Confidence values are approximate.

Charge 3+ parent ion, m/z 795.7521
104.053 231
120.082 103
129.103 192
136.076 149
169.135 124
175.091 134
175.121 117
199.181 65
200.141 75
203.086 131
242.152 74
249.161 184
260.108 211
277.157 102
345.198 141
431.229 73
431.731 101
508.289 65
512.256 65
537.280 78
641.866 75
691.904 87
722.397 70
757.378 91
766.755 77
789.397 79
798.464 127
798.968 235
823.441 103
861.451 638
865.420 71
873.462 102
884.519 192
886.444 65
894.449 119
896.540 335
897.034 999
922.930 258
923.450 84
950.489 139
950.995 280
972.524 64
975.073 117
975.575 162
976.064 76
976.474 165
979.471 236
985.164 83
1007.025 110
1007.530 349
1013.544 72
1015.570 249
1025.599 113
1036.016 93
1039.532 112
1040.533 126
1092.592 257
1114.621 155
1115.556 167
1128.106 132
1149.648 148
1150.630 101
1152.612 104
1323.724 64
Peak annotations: immonium M (104.053); immonium Y (136.076); a2 (175.091); b2 (203.086); internal AGL (242.152); b3 (260.108); y7^2+ (431.229); internal PWLD (512.256); y7 (861.451); b8 (884.519); y15^2+ (950.489); y15^2+ iso1 (950.995); y8 (976.474); y16^2+ (1007.025); b9 (1013.544); b10-18 (1092.592)
Putative peptide: MAGLLLEREPWLDPYLRPES
Estimated probability: 0.90
Chemical formula: C109H169N27O31S; Error: +6.1 ppm; Backbone bonds with an ion: 8 of 19; Species: Acididesulfobacillus acetoxydans; Neutral mass: 2384.234 Da

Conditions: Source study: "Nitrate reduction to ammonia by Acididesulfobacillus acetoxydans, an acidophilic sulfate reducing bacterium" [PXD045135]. The sample material stems from Acididesulfobacillus acetoxydans. Sample conditions: strain: DSM 29876; material: cells; medium: anoxic basal medium with glycerol and yeast extract; time: mid-exponential phase; treatment: nitrate as electron acceptor (20 mM nitrate). The digest was prepared with trypsin. Mass spectrometer: Orbitrap Exploris 480. Fragmentation method: HCD.